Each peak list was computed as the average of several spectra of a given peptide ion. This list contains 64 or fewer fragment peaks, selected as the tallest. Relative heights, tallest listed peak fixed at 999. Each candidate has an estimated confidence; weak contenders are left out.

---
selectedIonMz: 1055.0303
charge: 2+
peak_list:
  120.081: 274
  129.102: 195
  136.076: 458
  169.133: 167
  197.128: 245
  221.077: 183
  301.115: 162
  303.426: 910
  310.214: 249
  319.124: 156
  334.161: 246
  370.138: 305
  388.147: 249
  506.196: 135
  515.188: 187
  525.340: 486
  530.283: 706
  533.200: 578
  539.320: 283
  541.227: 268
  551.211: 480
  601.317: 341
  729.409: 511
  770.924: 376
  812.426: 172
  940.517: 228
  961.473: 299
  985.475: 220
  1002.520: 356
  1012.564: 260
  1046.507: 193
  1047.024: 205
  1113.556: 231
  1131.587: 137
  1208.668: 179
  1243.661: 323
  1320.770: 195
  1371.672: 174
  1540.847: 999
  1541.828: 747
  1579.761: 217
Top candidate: SSGSSYPSLLQC[+57.0215]LKAPVLSD
Conf.: probable
Modifications: carbamidomethylation on C12
Molecular formula: C91H149N23O32S
Calculated monoisotopic mass: 2108.0460 Da
Bond coverage: 9 of 19
Fragment matches: 136.076 [Imm-Y] | 169.133 [internal-PV-CO] | 197.128 [internal-PV] | 221.077 [y2] | 301.115 [b4-H2O] | 310.214 [internal-PVL] | 319.124 [b4] | 334.161 [y3] | 388.147 [b5-H2O] | 530.283 [y5] | 539.320 [internal-PSLLQ] | 551.211 [b6-H2O] | 601.317 [y6] | 729.409 [y7] | 770.924 [y14^2] | 961.473 [b10-H2O] | 985.475 [y9-NH3] | 1002.520 [y9] | 1046.507 [prec-NH3^2] | 1047.024 [prec-NH3^2 iso1] | 1113.556 [y10-NH3] | 1243.661 [y11] | 1540.847 [y14] | 1541.828 [y14 iso1] | 1579.761 [b15]

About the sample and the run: This sample is of Escherichia coli origin. Note that fragmentation was by HCD.